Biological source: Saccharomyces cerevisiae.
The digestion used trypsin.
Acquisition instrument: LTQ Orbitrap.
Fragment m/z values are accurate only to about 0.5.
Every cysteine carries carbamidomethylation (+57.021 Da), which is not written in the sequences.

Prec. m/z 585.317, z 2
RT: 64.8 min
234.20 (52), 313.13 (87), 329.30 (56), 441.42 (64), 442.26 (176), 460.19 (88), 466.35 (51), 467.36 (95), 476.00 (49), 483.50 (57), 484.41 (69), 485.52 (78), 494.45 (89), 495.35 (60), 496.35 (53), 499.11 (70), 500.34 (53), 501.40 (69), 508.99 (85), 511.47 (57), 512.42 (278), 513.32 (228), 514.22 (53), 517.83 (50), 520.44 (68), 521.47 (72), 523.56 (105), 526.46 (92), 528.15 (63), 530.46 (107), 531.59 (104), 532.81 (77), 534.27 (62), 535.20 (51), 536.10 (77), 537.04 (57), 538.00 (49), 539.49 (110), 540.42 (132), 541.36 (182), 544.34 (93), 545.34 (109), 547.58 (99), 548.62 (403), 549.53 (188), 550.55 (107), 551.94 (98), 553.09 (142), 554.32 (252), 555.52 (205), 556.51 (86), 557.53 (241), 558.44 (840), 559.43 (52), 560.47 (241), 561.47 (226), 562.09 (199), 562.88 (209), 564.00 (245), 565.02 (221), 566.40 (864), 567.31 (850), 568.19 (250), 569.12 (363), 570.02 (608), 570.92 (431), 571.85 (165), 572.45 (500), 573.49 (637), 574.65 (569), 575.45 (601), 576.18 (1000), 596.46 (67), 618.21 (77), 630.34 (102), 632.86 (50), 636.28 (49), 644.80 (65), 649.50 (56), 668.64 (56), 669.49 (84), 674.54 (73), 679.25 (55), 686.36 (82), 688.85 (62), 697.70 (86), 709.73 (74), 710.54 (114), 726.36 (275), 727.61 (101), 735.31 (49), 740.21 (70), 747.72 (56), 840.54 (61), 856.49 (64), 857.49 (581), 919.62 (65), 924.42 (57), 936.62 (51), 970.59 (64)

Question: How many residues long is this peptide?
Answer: Residues: 11.

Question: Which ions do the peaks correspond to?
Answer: 467.36 is y4, 596.46 is y5 +E, 710.54 is y6 +N, 857.49 is y7 +F, 970.59 is y8 +I, 313.13 is b4, 460.19 is b5 +F, 442.26 is b5-H2O, 686.36 is b7-NH3, 576.18 is prec-H2O++

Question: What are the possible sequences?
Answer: GAAIFNENLSK[+6.0201]
Reliability: secure, 98%
Other candidates: n/a